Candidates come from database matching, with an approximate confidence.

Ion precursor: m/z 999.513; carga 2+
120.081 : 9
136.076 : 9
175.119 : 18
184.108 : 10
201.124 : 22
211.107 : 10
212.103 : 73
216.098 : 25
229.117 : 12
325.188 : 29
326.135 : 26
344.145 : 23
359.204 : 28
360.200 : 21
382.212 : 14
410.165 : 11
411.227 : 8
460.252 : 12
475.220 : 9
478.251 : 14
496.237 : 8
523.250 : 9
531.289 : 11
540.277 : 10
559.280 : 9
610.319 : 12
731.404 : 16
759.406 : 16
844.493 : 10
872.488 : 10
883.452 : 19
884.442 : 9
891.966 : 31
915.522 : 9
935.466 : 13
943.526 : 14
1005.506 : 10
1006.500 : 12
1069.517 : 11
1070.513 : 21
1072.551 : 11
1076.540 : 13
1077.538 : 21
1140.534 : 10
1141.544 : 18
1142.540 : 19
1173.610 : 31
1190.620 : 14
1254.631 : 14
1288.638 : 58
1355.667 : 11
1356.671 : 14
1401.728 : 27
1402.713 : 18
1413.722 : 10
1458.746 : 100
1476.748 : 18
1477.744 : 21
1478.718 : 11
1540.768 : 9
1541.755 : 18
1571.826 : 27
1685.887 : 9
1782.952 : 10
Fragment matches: {"y1 +R": 175.119, "y3 +PS": 359.204, "y4 +T": 460.252, "y5 +A": 531.289, "y7 +S[Formyl]L": 759.406, "y8 +L": 872.488, "y9 +A": 943.526, "y10 +E": 1072.551, "y11 +T": 1173.610, "y12 +D": 1288.638, "y13 +L": 1401.728, "y14 +G": 1458.746, "y15 +L": 1571.826, "y16 +N": 1685.887, "y17 +P": 1782.952, "y17++": 891.966, "b2 +TN": 216.098, "b5 +PNL": 540.277, "y17-NH3++": 883.452, "b4-NH3": 410.165, "b5-NH3": 523.250, "internal NP-CO": 184.108, "internal LD-CO": 201.124, "internal NP": 212.103, "internal LD": 229.117, "internal PNL": 325.188, "internal PNLG": 382.212, "internal PNLGLD": 610.319}
Possible identities:
1) TNPNLGLDTEALS[Formyl]LATPSR | moderate
2) TNPNLGLDT[Formyl]EALSLATPSR | very weak
Too few site-determining ions to place the modification firmly.
Neutral mass: 1997.011 Da

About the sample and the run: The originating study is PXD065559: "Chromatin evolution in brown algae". Sample details: organism: Undaria pinnatifida; medium: Provasoli enriched seawater; extract: acid-extracted histones, in-gel trypsin digest; method: Orbitrap Astral, data-dependent acquisition. Protease for the digest: trypsin. The data were collected using HCD fragmentation.